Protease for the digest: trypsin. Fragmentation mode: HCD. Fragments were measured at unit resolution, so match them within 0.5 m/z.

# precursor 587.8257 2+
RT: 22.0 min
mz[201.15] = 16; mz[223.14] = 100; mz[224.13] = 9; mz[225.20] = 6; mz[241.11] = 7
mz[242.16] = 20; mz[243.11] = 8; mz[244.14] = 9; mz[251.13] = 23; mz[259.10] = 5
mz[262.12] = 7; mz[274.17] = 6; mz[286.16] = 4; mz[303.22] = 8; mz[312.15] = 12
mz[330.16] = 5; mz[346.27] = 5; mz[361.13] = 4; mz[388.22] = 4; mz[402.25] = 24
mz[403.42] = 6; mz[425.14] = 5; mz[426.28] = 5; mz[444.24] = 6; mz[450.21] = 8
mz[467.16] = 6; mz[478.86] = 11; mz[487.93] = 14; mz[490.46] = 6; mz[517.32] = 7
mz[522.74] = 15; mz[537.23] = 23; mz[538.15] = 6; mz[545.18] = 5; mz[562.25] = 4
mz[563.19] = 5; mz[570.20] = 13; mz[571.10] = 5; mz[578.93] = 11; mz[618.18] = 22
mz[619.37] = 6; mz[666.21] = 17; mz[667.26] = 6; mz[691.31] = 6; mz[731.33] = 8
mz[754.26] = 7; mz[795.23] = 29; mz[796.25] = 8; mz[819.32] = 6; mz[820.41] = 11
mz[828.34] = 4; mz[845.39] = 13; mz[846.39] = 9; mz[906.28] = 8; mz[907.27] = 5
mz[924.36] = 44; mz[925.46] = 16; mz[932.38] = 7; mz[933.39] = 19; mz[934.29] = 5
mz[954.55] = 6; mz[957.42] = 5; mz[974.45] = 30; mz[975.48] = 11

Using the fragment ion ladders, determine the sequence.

The uncharged mass of the precursor at m/z 587.8257 (2+) is 1173.637 Da.

y ladder from the C-terminus, baseline water + proton = 19.018:
y2 303.22: +284.20 = tentatively F + H, or H + M(+15.99), or K/Q + R, order unknown
y3 402.25: +99.03 = V
y4 517.32: +115.07 = D
y5 618.18: +100.86 = T
y6 731.33: +113.15 = L/I
y7 845.39: +114.06 = N
y8 974.45: +129.06 = E
What is left from the last y ion to MH+: 200.19 = tentatively A + E, or L/I + S, or T + V, order unknown

b series from the N-terminal end, starting value H+ (1.007):
b2 201.15: +200.14 = tentatively A + E, or L/I + S, or T + V, order unknown
b3 330.16: +129.01 = E
b4 444.24: +114.08 = N

That gives <200.14>ENLTDV<284.20>; these steps do not settle the rest. Each L may be isoleucine.

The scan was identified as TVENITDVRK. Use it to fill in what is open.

TV accounts for the 200.14 gap (calc. 200.116).
RK accounts for the 284.20 gap (calc. 284.196).
The peptide's calculated mass is 1173.635 Da.

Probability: 99%
Annotation: 303.22 y2 | 402.25 y3 | 517.32 y4 | 618.18 y5 | 731.33 y6 | 845.39 y7 | 974.45 y8 | 487.93 y8^2+ | 537.23 y9^2+ | 201.15 b2 | 330.16 b3 | 444.24 b4 | 286.16 y2-NH3 | 828.34 y7-NH3 | 957.42 y8-NH3 | 478.86 y8-H2O^2+ | 312.15 b3-H2O | 426.28 b4-H2O | 578.93 p-H2O^2+ | 403.42 y3 isotope | 619.37 y5 isotope | 975.48 y8 isotope